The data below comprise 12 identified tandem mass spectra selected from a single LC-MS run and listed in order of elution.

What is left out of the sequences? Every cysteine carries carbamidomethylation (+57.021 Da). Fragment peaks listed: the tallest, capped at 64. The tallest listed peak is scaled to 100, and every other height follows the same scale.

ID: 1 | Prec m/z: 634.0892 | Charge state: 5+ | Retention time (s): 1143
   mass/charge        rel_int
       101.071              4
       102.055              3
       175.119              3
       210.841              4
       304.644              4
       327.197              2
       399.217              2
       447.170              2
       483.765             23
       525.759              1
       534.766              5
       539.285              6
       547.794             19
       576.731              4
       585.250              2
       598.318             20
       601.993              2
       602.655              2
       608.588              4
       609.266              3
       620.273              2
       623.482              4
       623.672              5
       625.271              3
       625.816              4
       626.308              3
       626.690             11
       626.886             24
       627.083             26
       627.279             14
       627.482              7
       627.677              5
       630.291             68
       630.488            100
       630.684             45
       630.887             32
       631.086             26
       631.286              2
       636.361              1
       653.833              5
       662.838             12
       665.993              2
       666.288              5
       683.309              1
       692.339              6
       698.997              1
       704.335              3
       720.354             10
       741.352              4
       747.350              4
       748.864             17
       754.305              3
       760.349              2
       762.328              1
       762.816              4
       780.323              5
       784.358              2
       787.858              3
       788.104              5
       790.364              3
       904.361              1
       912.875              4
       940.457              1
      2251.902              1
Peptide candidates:
* QPREDGNEEDKENQGDETQGQQPPQRR selected as M+1 (probable)
Theoretical neutral mass: 3164.4103 Da
Fragment ions: 101.071 [a1]; 102.055 [immonium E]; 175.119 [y1]; 304.644 [b5-H2O++]; 327.197 [y5++]; 399.217 [y10+++]; 483.765 [y8++]; 539.285 [y9-NH3++]; 547.794 [y9++]; 576.731 [b10-H2O++]; 598.318 [y10++]; 609.266 [b5-NH3]; 630.291 [prec-H2O^5]; 630.488 [prec-NH3^5]; 630.684 [prec-NH3^5 M+1]; 630.887 [prec-NH3^5 M+2]; 631.086 [prec-NH3^5 M+3]; 636.361 [y5-NH3]; 653.833 [y11-H2O++]; 662.838 [y11++]; 665.993 [y17+++]; 666.288 [b6-NH3]; 683.309 [b6]; 704.335 [y18+++]; 720.354 [y12++]; 747.350 [y19+++]; 748.864 [y13++]; 762.328 [b13-H2O++]; 762.816 [b13-NH3++]; 780.323 [b7-NH3]; 790.364 [y20+++]; 912.875 [b16-NH3++]

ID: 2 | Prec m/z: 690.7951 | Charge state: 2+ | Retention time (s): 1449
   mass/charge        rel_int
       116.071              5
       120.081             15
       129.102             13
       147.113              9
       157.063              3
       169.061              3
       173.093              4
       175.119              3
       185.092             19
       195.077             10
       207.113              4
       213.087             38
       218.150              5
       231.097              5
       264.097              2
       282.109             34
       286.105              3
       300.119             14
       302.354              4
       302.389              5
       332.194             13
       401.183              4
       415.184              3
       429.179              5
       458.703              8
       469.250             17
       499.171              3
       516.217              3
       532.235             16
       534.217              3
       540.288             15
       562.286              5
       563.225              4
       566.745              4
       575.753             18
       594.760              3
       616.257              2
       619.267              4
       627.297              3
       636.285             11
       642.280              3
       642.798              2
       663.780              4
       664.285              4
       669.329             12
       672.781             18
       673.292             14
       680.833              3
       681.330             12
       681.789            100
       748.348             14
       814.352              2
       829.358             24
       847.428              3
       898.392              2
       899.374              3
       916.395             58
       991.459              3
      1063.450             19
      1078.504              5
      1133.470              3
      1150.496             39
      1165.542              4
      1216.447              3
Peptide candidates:
* (+42.01)-TSSFSCEAHNAK (confident)
Theoretical neutral mass: 1379.5776 Da
Fragment ions: 116.071 [a1]; 120.081 [immonium F]; 129.102 [y1-H2O]; 147.113 [y1]; 213.087 [b2-H2O]; 218.150 [y2]; 231.097 [b2]; 300.119 [b3-H2O]; 332.194 [y3]; 415.184 [y7++]; 458.703 [y8++]; 469.250 [y4]; 532.235 [y9++]; 534.217 [b5-H2O]; 540.288 [y5]; 566.745 [y10-H2O++]; 575.753 [y10++]; 619.267 [y11++]; 669.329 [y6]; 681.789 [prec-H2O++]; 829.358 [y7]; 898.392 [y8-H2O]; 899.374 [y8-NH3]; 916.395 [y8]; 1063.450 [y9]; 1133.470 [y10-NH3]; 1150.496 [y10]

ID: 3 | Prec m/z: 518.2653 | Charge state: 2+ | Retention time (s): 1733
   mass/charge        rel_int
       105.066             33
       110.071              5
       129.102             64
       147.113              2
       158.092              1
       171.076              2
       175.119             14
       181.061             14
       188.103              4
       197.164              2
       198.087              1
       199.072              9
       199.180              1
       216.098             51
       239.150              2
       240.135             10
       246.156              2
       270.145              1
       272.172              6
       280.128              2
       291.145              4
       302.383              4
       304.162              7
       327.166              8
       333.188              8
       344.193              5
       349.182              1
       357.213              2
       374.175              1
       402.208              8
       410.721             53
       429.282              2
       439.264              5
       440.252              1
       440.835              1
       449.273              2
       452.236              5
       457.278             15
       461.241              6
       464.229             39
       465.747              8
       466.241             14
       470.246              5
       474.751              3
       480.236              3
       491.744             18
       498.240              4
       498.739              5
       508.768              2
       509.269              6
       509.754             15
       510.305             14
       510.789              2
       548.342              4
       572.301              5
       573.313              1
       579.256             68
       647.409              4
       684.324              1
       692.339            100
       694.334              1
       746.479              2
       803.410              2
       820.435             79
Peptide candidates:
* SQKLDMSAR (confident)
Theoretical neutral mass: 1034.5179 Da
Fragment ions: 158.092 [y1-NH3]; 175.119 [y1]; 188.103 [a2]; 198.087 [b2-H2O]; 199.072 [b2-NH3]; 216.098 [b2]; 246.156 [y2]; 327.166 [b3-NH3]; 333.188 [y3]; 344.193 [b3]; 357.213 [internal-KLD]; 402.208 [y7-NH3++]; 410.721 [y7++]; 429.282 [a4]; 439.264 [b4-H2O]; 440.252 [b4-NH3]; 457.278 [b4]; 464.229 [y4]; 465.747 [y8-H2O++]; 466.241 [y8-NH3++]; 474.751 [y8++]; 509.754 [prec-NH3++]; 572.301 [b5]; 579.256 [y5]; 692.339 [y6]; 803.410 [y7-NH3]; 820.435 [y7]

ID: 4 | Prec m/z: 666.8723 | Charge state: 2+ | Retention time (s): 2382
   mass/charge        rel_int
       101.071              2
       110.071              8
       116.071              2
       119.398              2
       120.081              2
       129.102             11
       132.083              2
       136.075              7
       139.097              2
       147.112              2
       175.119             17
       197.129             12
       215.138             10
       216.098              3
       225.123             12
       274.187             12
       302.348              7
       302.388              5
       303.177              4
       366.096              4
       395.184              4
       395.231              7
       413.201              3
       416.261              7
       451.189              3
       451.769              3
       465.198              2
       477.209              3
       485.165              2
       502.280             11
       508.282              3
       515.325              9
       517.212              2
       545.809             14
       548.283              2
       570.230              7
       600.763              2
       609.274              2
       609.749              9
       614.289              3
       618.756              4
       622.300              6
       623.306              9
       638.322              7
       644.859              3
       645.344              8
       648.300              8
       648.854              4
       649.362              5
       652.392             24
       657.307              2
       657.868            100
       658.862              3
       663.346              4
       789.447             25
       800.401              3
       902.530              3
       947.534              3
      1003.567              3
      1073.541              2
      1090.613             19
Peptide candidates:
* (+42.01)-TVSTLHHVLQR (confident)
Theoretical neutral mass: 1331.7310 Da
Fragment ions: 101.071 [immonium Q]; 110.071 [immonium H]; 116.071 [a1]; 175.119 [y1]; 215.138 [a2]; 225.123 [b2-H2O]; 303.177 [y2]; 395.231 [y6++]; 413.201 [b4-H2O]; 416.261 [y3]; 451.769 [y7++]; 515.325 [y4]; 545.809 [y9++]; 652.392 [y5]; 657.868 [prec-H2O++]; 663.346 [b6-H2O]; 789.447 [y6]; 800.401 [b7-H2O]; 902.530 [y7]; 1003.567 [y8]; 1090.613 [y9]

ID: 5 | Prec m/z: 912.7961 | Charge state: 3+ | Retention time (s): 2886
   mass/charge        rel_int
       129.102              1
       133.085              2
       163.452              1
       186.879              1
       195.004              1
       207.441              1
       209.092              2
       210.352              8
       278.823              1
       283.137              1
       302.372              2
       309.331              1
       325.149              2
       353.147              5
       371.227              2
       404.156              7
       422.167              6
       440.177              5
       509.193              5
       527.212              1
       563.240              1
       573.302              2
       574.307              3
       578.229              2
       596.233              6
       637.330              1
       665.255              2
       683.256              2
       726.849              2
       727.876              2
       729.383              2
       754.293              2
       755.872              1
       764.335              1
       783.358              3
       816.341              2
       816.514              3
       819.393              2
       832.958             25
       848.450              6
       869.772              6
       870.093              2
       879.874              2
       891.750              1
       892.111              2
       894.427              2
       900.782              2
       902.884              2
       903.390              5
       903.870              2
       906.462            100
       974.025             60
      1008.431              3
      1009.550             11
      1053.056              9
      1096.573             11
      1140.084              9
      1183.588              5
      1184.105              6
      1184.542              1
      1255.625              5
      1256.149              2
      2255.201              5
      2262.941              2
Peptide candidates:
* QPGSSSSSAPGQPSTGVARPTVSSGPVPR selected as M+1 (probable)
Theoretical neutral mass: 2734.3634 Da
Fragment ions: 209.092 [b2-NH3]; 283.137 [b3]; 353.147 [b4-NH3]; 440.177 [b5-NH3]; 527.212 [b6-NH3]; 832.958 [y17++]; 869.772 [y28+++]; 906.462 [prec-H2O+++]; 974.025 [y20++]; 1009.550 [y21++]; 1053.056 [y22++]; 1096.573 [y23++]; 1140.084 [y24++]; 1183.588 [y25++]; 1255.625 [y27++]

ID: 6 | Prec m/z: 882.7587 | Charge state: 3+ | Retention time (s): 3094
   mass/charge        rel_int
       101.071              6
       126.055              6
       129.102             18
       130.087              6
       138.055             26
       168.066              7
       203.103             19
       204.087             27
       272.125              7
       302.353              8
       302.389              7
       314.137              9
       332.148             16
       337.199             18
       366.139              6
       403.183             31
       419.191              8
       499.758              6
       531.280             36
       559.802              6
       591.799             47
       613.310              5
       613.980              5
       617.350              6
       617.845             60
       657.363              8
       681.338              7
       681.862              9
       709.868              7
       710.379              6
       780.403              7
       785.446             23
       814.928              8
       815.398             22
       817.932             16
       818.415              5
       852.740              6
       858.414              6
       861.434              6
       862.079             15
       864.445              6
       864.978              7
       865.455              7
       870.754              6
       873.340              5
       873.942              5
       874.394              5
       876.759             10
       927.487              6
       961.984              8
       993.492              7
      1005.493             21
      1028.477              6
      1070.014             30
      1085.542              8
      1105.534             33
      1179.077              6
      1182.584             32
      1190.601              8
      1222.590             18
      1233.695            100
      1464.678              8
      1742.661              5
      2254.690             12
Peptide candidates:
* TTSFAESCKPVQQPSAFGSM(+15.99)KVSR (confident)
Theoretical neutral mass: 2645.2578 Da
Fragment ions: 101.071 [immonium Q]; 203.103 [b2]; 272.125 [b3-H2O]; 419.191 [b4-H2O]; 499.758 [y9++]; 559.802 [y11-CH4SO++]; 591.799 [y11++]; 780.403 [y7]; 815.398 [y22+++]; 876.759 [prec-H2O+++]; 961.984 [y17++]; 1005.493 [y18++]; 1070.014 [y19++]; 1085.542 [y10]; 1105.534 [y20++]; 1179.077 [y21++]; 1182.584 [y11]; 1222.590 [y22++]; 1464.678 [b13]

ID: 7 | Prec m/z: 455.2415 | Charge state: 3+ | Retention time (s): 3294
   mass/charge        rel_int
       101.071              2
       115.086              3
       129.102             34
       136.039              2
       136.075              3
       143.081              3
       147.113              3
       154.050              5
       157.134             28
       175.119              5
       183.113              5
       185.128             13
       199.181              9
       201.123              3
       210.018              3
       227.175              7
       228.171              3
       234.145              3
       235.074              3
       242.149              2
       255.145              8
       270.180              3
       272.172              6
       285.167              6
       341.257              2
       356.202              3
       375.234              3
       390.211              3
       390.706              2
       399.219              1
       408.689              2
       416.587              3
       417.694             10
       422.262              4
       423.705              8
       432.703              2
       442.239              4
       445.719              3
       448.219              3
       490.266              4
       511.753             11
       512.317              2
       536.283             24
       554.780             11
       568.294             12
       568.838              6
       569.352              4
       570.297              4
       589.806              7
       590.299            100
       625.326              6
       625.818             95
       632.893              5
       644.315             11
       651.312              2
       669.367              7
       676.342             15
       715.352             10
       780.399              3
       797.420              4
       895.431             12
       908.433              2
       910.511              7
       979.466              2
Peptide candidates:
* LAAGRPFN(+0.98)TYPR (confident)
Theoretical neutral mass: 1362.7044 Da
Fragment ions: 115.086 [internal-AA-CO]; 136.075 [immonium Y]; 143.081 [internal-AA]; 157.134 [a2]; 175.119 [y1]; 185.128 [b2]; 228.171 [a3]; 255.145 [y2-NH3]; 272.172 [y2]; 285.167 [internal-AGR]; 356.202 [internal-AAGR]; 448.219 [y7++]; 536.283 [y4]; 554.780 [y9++]; 590.299 [y10++]; 625.818 [y11++]; 651.312 [y5]; 895.431 [y7]

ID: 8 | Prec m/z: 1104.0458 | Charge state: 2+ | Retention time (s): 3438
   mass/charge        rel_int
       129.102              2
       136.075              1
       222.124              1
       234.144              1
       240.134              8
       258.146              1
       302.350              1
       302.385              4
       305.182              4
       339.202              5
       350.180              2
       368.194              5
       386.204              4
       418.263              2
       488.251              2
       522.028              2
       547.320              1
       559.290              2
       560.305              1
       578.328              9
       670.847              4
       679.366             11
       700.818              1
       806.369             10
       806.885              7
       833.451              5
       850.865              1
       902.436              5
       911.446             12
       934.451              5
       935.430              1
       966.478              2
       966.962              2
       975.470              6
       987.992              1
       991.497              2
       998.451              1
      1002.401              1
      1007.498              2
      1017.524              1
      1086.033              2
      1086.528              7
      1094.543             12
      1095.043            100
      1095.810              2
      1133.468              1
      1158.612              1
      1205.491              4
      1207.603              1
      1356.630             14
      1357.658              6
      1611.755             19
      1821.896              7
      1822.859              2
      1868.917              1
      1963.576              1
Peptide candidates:
* (+42.01)-SKQPLPSAPENNPEEELASK (probable)
Theoretical neutral mass: 2206.0754 Da
Fragment ions: 129.102 [y1-H2O]; 234.144 [y2]; 240.134 [b2-H2O]; 258.146 [b2]; 305.182 [y3]; 339.202 [internal-QPL]; 368.194 [b3-H2O]; 386.204 [b3]; 418.263 [y4]; 578.328 [b5-H2O]; 806.369 [y15++]; 833.451 [b8-H2O]; 902.436 [y8]; 911.446 [y17++]; 966.478 [y18-H2O++]; 966.962 [y18-NH3++]; 975.470 [y18++]; 1095.043 [prec-H2O++]; 1356.630 [y12]; 1611.755 [y15]; 1821.896 [y17]

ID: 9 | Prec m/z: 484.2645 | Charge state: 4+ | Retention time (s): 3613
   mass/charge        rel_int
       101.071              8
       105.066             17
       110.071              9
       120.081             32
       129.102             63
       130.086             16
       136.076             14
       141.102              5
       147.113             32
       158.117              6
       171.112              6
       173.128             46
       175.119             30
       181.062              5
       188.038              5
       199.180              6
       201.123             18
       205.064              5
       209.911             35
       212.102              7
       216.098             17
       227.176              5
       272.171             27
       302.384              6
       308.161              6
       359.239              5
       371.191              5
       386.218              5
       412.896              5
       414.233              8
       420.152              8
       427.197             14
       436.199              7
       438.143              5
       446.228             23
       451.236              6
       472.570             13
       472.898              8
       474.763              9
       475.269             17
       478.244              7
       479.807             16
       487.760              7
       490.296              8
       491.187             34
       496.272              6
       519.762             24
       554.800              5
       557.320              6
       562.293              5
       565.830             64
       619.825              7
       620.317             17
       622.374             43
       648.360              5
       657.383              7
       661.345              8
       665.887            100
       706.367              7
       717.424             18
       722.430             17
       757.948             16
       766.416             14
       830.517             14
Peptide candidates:
* SQGM(+15.99)ALSLGDKINLSQKK (confident)
Theoretical neutral mass: 1933.0303 Da
Fragment ions: 101.071 [immonium Q]; 129.102 [y1-H2O]; 130.086 [y1-NH3]; 147.113 [y1]; 171.112 [internal-LG]; 173.128 [internal-LS-CO]; 201.123 [internal-LS]; 205.064 [internal-GM(+15.99)]; 216.098 [b2]; 414.233 [internal-LGDK]; 420.152 [b4]; 479.807 [y8++]; 490.296 [y4]; 491.187 [b5]; 557.320 [y10-NH3++]; 565.830 [y10++]; 622.374 [y11++]; 657.383 [y12-NH3++]; 665.887 [y12++]; 717.424 [y6]; 722.430 [y13++]; 757.948 [y14++]; 830.517 [y7]

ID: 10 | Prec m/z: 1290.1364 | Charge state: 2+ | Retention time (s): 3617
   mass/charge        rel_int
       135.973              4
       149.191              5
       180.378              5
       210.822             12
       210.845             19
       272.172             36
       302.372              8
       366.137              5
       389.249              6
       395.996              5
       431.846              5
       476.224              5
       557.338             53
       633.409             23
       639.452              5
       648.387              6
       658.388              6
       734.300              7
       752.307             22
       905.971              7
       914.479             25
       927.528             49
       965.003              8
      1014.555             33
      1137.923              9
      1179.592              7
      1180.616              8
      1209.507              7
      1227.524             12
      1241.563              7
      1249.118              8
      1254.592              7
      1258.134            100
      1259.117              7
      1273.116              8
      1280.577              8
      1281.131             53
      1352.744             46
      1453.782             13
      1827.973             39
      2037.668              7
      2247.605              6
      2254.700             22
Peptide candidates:
* SSSLEM(+15.99)TPYNTPQLSPATTPANKK (probable)
Theoretical neutral mass: 2578.2585 Da
Fragment ions: 389.249 [y3]; 557.338 [y5]; 658.388 [y6]; 734.300 [b7-H2O]; 752.307 [b7]; 905.971 [y17-NH3++]; 914.479 [y17++]; 927.528 [y9]; 965.003 [y18++]; 1014.555 [y10]; 1209.507 [b11-H2O]; 1227.524 [b11]; 1258.134 [prec-CH4SO++]; 1281.131 [prec-H2O++]; 1352.744 [y13]; 1453.782 [y14]; 1827.973 [y17]

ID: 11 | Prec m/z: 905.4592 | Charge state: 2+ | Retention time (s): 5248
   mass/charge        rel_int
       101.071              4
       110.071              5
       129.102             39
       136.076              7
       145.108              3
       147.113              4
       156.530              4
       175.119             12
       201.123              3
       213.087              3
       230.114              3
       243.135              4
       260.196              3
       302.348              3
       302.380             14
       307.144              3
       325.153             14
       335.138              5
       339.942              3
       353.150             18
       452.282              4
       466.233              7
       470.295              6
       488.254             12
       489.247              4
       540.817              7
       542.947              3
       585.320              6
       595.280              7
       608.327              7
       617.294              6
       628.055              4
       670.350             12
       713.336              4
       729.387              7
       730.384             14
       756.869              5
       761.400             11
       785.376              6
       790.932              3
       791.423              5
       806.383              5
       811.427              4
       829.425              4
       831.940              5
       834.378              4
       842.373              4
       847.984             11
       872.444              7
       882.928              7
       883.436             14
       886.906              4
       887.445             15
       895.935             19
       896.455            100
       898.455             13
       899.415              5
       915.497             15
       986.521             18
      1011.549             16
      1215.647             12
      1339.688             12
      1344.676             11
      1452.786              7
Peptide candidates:
* (+42.01)-FYLETQAGKLEAQNR (confident)
Theoretical neutral mass: 1808.9057 Da
Fragment ions: 101.071 [immonium Q]; 136.076 [immonium Y]; 175.119 [y1]; 230.114 [internal-TQ]; 243.135 [internal-LE]; 325.153 [a2]; 335.138 [b2-H2O]; 353.150 [b2]; 466.233 [b3]; 488.254 [y4]; 595.280 [b4]; 608.327 [y11++]; 617.294 [y5]; 729.387 [y13++]; 730.384 [y6]; 806.383 [b6-H2O]; 896.455 [prec-H2O++]; 915.497 [y8]; 986.521 [y9]; 1215.647 [y11]; 1344.676 [y12]

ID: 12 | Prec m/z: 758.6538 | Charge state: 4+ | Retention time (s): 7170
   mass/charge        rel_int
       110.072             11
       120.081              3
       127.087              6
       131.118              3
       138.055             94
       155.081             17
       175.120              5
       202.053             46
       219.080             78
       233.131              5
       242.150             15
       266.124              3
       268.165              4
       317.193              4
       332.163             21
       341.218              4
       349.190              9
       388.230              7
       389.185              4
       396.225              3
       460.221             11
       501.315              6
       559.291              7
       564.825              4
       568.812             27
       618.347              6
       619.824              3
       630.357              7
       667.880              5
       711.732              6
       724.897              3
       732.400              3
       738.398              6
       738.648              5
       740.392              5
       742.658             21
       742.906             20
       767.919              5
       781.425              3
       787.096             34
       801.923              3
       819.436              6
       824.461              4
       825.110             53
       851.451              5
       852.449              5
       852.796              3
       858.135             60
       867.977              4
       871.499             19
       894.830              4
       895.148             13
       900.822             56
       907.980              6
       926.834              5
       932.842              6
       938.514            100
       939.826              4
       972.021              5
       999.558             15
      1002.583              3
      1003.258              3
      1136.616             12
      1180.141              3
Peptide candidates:
* AM(+15.99)LQVNPEERLSIAEVVHQLQEIAAAR (confident)
Theoretical neutral mass: 3030.5921 Da
Fragment ions: 110.072 [immonium H]; 155.081 [b2-CH4SO]; 175.120 [y1]; 219.080 [b2]; 242.150 [internal-LQ]; 266.124 [internal-HQ]; 268.165 [b3-CH4SO]; 317.193 [y3]; 332.163 [b3]; 341.218 [internal-LQV]; 388.230 [y4]; 389.185 [internal-M(+15.99)LQ]; 396.225 [b4-CH4SO]; 460.221 [b4]; 501.315 [y5]; 559.291 [b5]; 568.812 [y10++]; 618.347 [y11++]; 630.357 [y6]; 667.880 [y12++]; 711.732 [y19+++]; 732.400 [y13++]; 742.658 [prec-CH4SO++++]; 742.906 [prec-CH4SO++++ M+1]; 767.919 [y14++]; 787.096 [y21+++]; 824.461 [y15++]; 825.110 [y22+++]; 858.135 [y23+++]; 867.977 [y16++]; 871.499 [y8]; 900.822 [y24+++]; 938.514 [y25+++]; 999.558 [y9]; 1136.616 [y10]; 1180.141 [y21++]

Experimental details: Derived from Homo sapiens. Sample details: material: cultured breast cancer cells. Digestion was done with trypsin. Fragmented by HCD.